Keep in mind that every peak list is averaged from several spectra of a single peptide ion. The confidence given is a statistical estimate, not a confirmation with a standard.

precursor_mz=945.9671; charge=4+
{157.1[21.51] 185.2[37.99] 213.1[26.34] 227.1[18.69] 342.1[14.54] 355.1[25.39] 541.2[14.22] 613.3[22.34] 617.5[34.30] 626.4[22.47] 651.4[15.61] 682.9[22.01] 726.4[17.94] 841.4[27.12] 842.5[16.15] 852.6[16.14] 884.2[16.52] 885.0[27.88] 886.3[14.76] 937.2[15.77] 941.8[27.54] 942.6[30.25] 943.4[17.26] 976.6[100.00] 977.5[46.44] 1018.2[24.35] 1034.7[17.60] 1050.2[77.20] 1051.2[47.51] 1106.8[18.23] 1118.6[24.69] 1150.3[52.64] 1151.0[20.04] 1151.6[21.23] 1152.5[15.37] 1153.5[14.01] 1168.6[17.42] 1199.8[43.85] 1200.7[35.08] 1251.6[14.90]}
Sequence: VLEDGVLDPETTIVSIFPSPM[+15.9949]HYAGPTEVQ[+0.9840]WHAK
Est. probability: 90%
Alternative assignments: none
Modifications: oxidation on M21 and deamidation on Q30; Monoisotopic mass: 3779.8393 Da; Share of listed intensity explained: 52%; Cleavages seen: 13 of 33
Peak annotations: 185.2 a2, 213.1 b2, 342.1 b3, 355.1 y3, 541.2 y4, 613.3 b6, 726.4 b7, 841.4 b8, 842.5 b8 iso1, 885.0 y15^2, 941.8 precursor-H2O^4, 976.6 y17^2, 1050.2 y18^2, 1150.3 y20^2, 1168.6 b11, 1199.8 y21^2, 1251.6 b12-H2O

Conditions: The origin of the sample is Zea mays. Peptides were fragmented with HCD. Fragment m/z values are accurate only to about 0.5.